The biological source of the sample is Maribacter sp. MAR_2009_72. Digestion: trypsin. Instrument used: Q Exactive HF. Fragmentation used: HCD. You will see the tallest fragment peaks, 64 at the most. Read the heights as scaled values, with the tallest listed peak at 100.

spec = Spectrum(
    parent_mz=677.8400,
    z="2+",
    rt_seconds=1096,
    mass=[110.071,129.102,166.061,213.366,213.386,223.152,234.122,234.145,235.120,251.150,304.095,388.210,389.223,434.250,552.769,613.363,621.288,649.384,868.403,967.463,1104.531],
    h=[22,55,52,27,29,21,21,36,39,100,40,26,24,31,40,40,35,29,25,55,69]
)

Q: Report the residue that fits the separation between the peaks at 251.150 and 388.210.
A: Gap 137.060: histidine (H), residue mass 137.059.

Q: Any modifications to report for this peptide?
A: The answer is no.

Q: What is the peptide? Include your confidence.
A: IHHVEYINDSK, 0.99

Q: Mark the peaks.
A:
251.150 b2
1104.531 y9
129.102 y1-H2O
967.463 y8
552.769 y9++
234.145 y2
388.210 b3
868.403 y7
110.071 immonium H
223.152 a2

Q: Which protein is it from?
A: UDP-N-acetylmuramoylalanine--D-glutamate ligase (murD, A0A1H4JHA9, Maribacter dokdonensis), residues 316 to 326.

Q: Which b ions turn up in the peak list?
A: b2 and b3.